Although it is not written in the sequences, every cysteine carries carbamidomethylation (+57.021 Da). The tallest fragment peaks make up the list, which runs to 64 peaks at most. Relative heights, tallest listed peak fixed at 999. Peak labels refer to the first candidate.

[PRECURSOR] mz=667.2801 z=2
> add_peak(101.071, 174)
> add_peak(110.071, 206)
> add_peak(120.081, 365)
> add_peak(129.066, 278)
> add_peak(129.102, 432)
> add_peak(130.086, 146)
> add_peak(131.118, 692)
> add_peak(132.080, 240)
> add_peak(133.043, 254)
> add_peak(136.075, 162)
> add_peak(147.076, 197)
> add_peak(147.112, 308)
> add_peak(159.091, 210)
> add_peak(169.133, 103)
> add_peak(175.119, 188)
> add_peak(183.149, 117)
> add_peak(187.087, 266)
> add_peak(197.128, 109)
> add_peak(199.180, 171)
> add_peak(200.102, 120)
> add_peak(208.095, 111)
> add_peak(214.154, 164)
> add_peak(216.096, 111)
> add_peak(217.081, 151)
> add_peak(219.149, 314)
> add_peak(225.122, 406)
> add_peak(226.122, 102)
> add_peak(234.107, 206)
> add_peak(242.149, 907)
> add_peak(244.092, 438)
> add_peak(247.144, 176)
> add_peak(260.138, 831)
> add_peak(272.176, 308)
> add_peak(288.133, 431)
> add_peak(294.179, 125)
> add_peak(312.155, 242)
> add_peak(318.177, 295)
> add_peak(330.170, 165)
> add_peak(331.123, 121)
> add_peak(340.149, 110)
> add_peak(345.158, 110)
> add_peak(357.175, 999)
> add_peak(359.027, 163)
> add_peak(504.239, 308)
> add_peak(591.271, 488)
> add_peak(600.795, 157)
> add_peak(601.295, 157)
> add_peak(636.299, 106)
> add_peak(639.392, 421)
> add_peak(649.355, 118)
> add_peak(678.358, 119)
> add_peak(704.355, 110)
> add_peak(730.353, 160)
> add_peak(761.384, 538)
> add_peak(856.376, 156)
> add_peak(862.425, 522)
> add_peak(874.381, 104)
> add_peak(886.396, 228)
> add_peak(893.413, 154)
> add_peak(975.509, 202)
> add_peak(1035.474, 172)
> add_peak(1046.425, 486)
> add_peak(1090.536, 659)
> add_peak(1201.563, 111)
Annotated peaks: 129.102 y1-H2O, 130.086 y1-NH3, 133.043 imm C(cam), 136.075 imm Y, 147.112 y1, 159.091 imm W, 260.138 a2, 288.133 b2, 636.299 y5, 886.396 y7, 1046.425 y8
Best candidate: TWCSYCTEVK
P(correct): 90%
PTMs: only the fixed ones
Calculated monoisotopic mass: 1332.5479 Da
Mass error: -1.7 ppm
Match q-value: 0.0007
Neutral mass: 1332.546 Da
Likely co-fragmented peptide: IQDLTGLSGEGNK, 2+, precursor 666.34. Ions: 242.149 b2, 318.177 y3, 357.175 b3, 504.239 y5, 591.271 y6, 704.355 y7, 862.425 y9, 975.509 y10, 1090.536 y11

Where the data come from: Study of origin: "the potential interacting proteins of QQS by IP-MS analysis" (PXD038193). The sample was prepared from Arabidopsis thaliana. Experimental condition: material: anthers; time: flower stage 12-15; genotype: wild type; extract: anti-FLAG immunoprecipitation. Protein cleavage by trypsin. MS/MS on LTQ, fragmentation by HCD.